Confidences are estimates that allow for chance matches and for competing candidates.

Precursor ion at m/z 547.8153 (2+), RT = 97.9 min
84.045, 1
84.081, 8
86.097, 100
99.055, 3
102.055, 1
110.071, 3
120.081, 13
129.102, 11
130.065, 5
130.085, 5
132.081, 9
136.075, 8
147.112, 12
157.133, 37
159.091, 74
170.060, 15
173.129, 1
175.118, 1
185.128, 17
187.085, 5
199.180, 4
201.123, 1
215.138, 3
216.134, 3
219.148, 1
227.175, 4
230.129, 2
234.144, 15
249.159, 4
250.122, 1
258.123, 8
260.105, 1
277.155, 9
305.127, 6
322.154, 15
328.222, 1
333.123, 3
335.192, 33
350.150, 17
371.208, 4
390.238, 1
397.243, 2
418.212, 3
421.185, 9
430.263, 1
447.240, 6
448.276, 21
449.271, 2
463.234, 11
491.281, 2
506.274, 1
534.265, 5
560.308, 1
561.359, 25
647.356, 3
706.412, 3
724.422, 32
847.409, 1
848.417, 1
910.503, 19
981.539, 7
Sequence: LAWYLITSK (very high)
Formula: C54H83N11O13; Intensity explained: 87%; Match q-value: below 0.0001; From protein: TraB domain-containing protein (MEDL_27325, A0A8S3RWN0); Order not shown by the fragments: none
Labelled peaks:
| m/z | ion |
|---|---|
| 147.112 | y1 |
| 234.144 | y2 |
| 335.192 | y3 |
| 448.276 | y4 |
| 561.359 | y5 |
| 724.422 | y6 |
| 910.503 | y7 |
| 981.539 | y8 |
| 185.128 | b2 |
| 371.208 | b3 |
| 534.265 | b4 |
| 647.356 | b5 |
| 129.102 | y1-18 |
| 130.085 | y1-17 |
| 216.134 | y2-18 |
| 430.263 | y4-18 |
| 706.412 | y6-18 |
| 447.240 | y7-17^2 |
| 157.133 | a2 |
| 506.274 | a4 |
| 199.180 | internal LI-28 |
| 215.138 | internal IT |
| 227.175 | internal LI |
| 230.129 | internal AW-28 |
| 249.159 | internal YL-28 |
| 258.123 | internal AW |
| 277.155 | internal YL |
| 322.154 | internal WY-28 |
| 328.222 | internal LIT |
| 350.150 | internal WY |
| 390.238 | internal YLI |
| 421.185 | internal AWY |
| 463.234 | internal WYL |
| 84.081 | imm K-17 |
| 86.097 | imm L/I |
| 136.075 | imm Y |
| 159.091 | imm W |

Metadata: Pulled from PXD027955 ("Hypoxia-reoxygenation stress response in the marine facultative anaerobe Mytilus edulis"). Origin (species): Mytilus edulis. Sample conditions: material: digestive gland mitochondria; extract: phosphoprotein enrichment; treatment: normoxic control. The proteins were cleaved with trypsin. The mass spectrometer used for acquisition was Q Exactive.